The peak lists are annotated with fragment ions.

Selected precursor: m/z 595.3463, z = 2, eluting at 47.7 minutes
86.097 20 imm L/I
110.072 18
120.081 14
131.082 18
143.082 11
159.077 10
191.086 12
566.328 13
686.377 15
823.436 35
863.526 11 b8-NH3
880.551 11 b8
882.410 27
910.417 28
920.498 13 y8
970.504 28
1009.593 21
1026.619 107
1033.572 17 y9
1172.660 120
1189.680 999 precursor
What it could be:
- RLLGIGRNQY, probability 90%
Modified residues: none
Calculated mass: 1188.6727 Da
Mass error: +4.5 ppm
Matched intensity: 69%
Bonds covered: 3 of 9
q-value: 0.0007
Taxon: Homo sapiens
Measured neutral mass: 1188.678 Da
Order not fixed by the main ion series: L3-N8, Q9-Y10

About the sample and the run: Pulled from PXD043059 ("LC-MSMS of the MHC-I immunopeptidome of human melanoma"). The origin of the sample is Homo sapiens. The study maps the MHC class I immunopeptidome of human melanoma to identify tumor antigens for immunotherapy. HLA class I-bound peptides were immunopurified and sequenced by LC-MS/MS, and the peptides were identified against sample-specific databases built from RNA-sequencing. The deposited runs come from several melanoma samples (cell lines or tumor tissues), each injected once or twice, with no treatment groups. Experimental condition: extract: MHC class I immunoprecipitated peptides. Which protease was used? None; the peptides were measured undigested. Mass spectrometer used: orbitrap.